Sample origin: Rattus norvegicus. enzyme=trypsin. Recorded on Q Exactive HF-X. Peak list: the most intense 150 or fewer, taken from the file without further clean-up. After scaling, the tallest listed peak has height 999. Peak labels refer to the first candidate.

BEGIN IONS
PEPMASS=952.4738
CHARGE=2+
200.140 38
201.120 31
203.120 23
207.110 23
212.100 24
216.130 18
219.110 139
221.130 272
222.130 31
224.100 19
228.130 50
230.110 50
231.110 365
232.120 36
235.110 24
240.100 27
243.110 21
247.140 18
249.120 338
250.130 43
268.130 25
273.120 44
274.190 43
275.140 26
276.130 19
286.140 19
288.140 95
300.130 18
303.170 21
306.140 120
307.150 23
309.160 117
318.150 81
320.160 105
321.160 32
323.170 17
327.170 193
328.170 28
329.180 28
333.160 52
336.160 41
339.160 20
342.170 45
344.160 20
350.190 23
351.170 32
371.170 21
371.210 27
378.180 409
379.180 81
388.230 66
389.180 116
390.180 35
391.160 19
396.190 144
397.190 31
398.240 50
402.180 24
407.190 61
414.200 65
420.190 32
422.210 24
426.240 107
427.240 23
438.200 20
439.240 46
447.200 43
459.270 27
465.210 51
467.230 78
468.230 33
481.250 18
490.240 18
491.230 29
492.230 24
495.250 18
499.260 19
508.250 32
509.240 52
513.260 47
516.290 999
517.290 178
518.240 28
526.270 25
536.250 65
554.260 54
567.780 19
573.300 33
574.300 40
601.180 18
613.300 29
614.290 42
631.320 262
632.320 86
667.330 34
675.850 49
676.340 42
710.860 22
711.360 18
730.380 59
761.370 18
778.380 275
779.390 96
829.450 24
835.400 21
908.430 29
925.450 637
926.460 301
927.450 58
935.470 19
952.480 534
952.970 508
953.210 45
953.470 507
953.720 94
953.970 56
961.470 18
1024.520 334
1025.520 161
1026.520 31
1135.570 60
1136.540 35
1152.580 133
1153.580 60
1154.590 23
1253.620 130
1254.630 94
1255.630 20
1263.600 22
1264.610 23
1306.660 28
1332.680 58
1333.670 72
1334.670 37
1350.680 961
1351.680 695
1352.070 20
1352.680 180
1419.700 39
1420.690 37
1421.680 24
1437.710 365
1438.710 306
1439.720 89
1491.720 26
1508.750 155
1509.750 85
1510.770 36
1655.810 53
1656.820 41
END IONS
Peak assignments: 274.190 is y(2), 388.230 is y(3), 459.270 is y(4), 516.290 is y(5), 631.320 is y(6), 778.380 is y(7), 925.450 is y(8), 1024.520 is y(9), 1152.580 is y(10), 1253.620 is y(11), 1350.680 is y(12), 675.850 is y(12)^2+, 1437.710 is y(13), 1508.750 is y(14), 1655.810 is y(15), 249.120 is b(2), 396.190 is b(3), 467.230 is b(4), 554.260 is b(5), 371.210 is y(3)-17, 499.260 is y(5)-17, 613.300 is y(6)-18, 614.290 is y(6)-17, 761.370 is y(7)-17, 908.430 is y(8)-17, 1135.570 is y(10)-17, 567.780 is y(10)-18^2+, 1332.680 is y(12)-18, 1333.670 is y(12)-17, 667.330 is y(12)-17^2+, 1419.700 is y(13)-18, 710.860 is y(13)-17^2+, 1491.720 is y(14)-17, 231.110 is b(2)-18, 378.180 is b(3)-18, 536.250 is b(5)-18, 961.470 is b(9)-18, 221.130 is a(2), 243.110 is int. GAN, 268.130 is int. SPT-18, 286.140 is int. SPT, 320.160 is int. TFA, 329.180 is int. TQV, 391.160 is int. FDGA, 407.190 is int. TFAS, 414.200 is int. SPTQ, 509.240 is int. VFFD, 573.300 is int. PTQVF, 321.160 is int. TFA 13C, 379.180 is b(3)-18 13C, 397.190 is b(3) 13C, 468.230 is b(4) 13C, 517.290 is y(5) 13C, 632.320 is y(6) 13C, 711.360 is y(13)-17^2+ 13C, 779.390 is y(7) 13C, 926.460 is y(8) 13C, 1025.520 is y(9) 13C, 1026.520 is y(9) 13C2, 1153.580 is y(10) 13C, 1154.590 is y(10) 13C2, 1254.630 is y(11) 13C, 1255.630 is y(11) 13C2, 1334.670 is y(12)-17 13C, 1351.680 is y(12) 13C, 1352.680 is y(12) 13C2, 1438.710 is y(13) 13C, 1439.720 is y(13) 13C2, 1509.750 is y(14) 13C, 1656.820 is y(15) 13C
Top hit: FTFASPTQVFFDGANVR
Posterior probability: 99%
Other candidates: nothing close
Mods: none; Chemical formula: C89H126N22O25; Calculated monoisotopic mass: 1902.9264 Da; Precursor error: +3.5 ppm; Share of listed intensity explained: 68%; Bond coverage: 14 of 16; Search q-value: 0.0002; Measured neutral mass: 1902.933 Da; Residues the ladder does not order: F1-T2, V16-R17